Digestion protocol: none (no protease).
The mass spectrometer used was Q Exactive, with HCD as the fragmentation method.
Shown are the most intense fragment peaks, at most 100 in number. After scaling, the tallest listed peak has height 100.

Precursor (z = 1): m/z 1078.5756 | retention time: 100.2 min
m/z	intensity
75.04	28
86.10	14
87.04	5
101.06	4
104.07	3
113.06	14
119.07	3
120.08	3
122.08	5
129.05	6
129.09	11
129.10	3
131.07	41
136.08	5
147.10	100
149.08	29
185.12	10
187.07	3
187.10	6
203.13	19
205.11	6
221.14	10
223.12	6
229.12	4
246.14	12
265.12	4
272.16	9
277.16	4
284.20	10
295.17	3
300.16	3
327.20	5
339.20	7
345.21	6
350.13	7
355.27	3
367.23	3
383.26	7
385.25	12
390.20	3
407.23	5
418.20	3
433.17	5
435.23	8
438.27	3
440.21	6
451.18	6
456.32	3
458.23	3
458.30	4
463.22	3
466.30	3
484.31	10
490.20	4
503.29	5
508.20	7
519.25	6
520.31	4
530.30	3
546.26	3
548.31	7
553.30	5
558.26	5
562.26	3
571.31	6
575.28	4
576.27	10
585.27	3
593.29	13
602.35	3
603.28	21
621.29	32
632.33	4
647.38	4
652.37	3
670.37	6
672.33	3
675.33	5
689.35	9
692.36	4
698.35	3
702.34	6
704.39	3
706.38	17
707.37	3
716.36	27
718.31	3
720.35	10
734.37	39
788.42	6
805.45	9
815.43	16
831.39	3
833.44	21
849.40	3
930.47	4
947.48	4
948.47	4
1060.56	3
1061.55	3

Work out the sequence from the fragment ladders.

Neutral mass 1077.568 Da (precursor m/z 1078.5756, 1+).

From a start of water plus a proton (19.018), the y ions read from the C-terminal end:
y2 246.14: +227.12 = tentatively A + R, or L/I + N, or Q + V, order unknown
y3 345.21: +99.07 = V
y4 458.30: +113.09 = L/I
From the last y ion to the intact peptide (MH+): 620.28 = an open gap

b ions, from the N-terminus, starting at a proton (1.007):
b(n) 187.07: +186.06 = tentatively W, or A + D, or E + G, order unknown
b(n) 350.13: +163.06 = Y
b(n) 451.18: +101.05 = T
b(n) 508.20: +57.02 = G
b(n) 621.29: +113.09 = L/I
b(n) 734.37: +113.08 = L/I
b(n) 833.44: +99.07 = V
b(n) 947.48: +114.04 = N
From the last b ion to the whole peptide (MH+, less water): 113.09 = L/I

Reading, N- to C-terminus: [186.06]YTGLLVNL (unresolved stretches are given as masses). Mass does not tell L from I, so L stands for either.

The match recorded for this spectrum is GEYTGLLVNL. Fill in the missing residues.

186.06 Da is GE, whose residues add up to 186.064.
Whole peptide: calculated 1077.571 Da, measured 1077.568.

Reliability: confident, 99%
Assignments:
* 86.10 = immonium L/I
* 136.08 = immonium Y
* 187.07 = b2
* 246.14 = y2
* 272.16 = int. TGL
* 284.20 = int. GLL
* 327.20 = y3-H2O
* 345.21 = y3
* 350.13 = b3
* 383.26 = int. GLLV
* 385.25 = int. TGLL
* 435.23 = int. YTGL
* 451.18 = b4
* 458.30 = y4
* 490.20 = b5-H2O
* 508.20 = b5
* 593.29 = a6
* 603.28 = b6-H2O
* 621.29 = b6
* 706.38 = a7
* 716.36 = b7-H2O
* 734.37 = b7
* 805.45 = a8
* 815.43 = b8-H2O
* 833.44 = b8
* 947.48 = b9
* 1060.56 = p-H2O
* 1061.55 = p-NH3